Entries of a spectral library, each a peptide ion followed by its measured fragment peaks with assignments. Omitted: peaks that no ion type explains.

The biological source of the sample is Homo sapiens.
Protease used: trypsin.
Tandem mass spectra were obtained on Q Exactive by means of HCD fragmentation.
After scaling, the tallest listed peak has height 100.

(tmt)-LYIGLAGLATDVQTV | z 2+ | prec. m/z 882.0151
136.076,3 [imm. Y]
143.118,8 [internal IG-CO]
155.082,4 [internal AT-H2O]
171.113,4 [internal IG]
173.092,3 [internal AT]
185.129,2 [internal LA]
187.108,9 [internal DV-CO]
189.088,1 [internal TD-CO]
199.072,2 [internal TD-H2O]
201.124,3 [y2-H2O]
202.119,2 [internal QT-CO]
212.103,11 [internal QT-H2O]
215.103,3 [internal DV]
217.082,5 [internal TD]
219.134,6 [y2]
228.135,6 [internal VQ]
230.114,5 [internal QT]
230.171,16 [tag ion]
242.150,7 [internal GLA]
270.109,8 [internal ATD-H2O]
284.197,4 [internal IGL]
288.120,5 [internal ATD]
298.141,1 [internal TDV-H2O]
299.172,2 [internal GLAG]
313.188,2 [internal AGLA]
315.260,8 [a1]
316.151,2 [internal TDV]
329.182,16 [y3-H2O]
330.167,2 [y3-NH3]
343.255,20 [b1]
347.193,2 [y3]
387.187,2 [internal ATDV]
401.204,2 [internal LATD]
444.208,1 [internal TDVQ]
478.323,4 [a2]
506.318,34 [b2]
591.407,5 [a3]
619.403,25 [b3]
676.424,49 [b4]
761.513,13 [a5]
789.508,52 [b5]
832.556,2 [a6]
860.546,37 [b6]
917.567,100 [b7]
1002.655,7 [a8]
1030.651,23 [b8]
1101.689,10 [b9]
1202.734,3 [b10]
1299.746,2 [b11-H2O]
1317.763,19 [b11]
1416.834,1 [b12]
Probability: 0.99